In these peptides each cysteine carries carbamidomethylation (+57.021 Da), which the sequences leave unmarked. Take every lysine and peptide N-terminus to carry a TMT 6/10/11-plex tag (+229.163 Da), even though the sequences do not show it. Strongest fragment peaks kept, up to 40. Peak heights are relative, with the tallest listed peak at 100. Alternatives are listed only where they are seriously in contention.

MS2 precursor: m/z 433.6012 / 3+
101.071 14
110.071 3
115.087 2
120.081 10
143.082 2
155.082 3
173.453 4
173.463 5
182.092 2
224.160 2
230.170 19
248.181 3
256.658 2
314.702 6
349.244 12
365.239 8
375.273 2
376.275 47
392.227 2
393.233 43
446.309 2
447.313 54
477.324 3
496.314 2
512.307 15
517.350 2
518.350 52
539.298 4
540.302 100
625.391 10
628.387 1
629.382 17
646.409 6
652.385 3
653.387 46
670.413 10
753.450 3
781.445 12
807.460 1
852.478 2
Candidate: YFLQAAK
Estimated confidence: 99%
Mods: only the fixed ones | Chemical formula: C57[13C]8H101N11[15N]2O14 | Explained intensity: 87% | Backbone bonds with an ion: 6 of 6 | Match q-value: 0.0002 | Organism: Homo sapiens | Observed mass: 1297.782 Da | Residues the ladder does not order: none
Peak labels:
101.071 14 imm(Q)
110.071 3 unknown
115.087 2 internal AA-CO
120.081 10 imm(F)
143.082 2 internal AA
155.082 3 unknown
173.453 4 unknown
173.463 5 unknown
182.092 2 unknown
224.160 2 y2++
230.170 19 intact tag
248.181 3 unknown
256.658 2 unknown
314.702 6 unknown
349.244 12 unknown
365.239 8 a1
375.273 2 unknown
376.275 47 y1
392.227 2 unknown
393.233 43 b1
446.309 2 unknown
447.313 54 y2
477.324 3 unknown
496.314 2 unknown
512.307 15 a2
517.350 2 unknown
518.350 52 y3
539.298 4 unknown
540.302 100 b2
625.391 10 a3
628.387 1 unknown
629.382 17 y4-NH3
646.409 6 y4
652.385 3 unknown
653.387 46 b3
670.413 10 unknown
753.450 3 a4
781.445 12 b4
807.460 1 unknown
852.478 2 b5

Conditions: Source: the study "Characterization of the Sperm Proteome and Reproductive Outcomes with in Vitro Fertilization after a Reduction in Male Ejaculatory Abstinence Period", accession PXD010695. The sample was sourced from Homo sapiens. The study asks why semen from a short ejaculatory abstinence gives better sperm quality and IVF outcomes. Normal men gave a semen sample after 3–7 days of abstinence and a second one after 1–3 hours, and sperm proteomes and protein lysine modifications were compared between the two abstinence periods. The sample: material: sperm from semen; clinical group: normal. Protease for the digest: trypsin. Acquired on Orbitrap Fusion with HCD.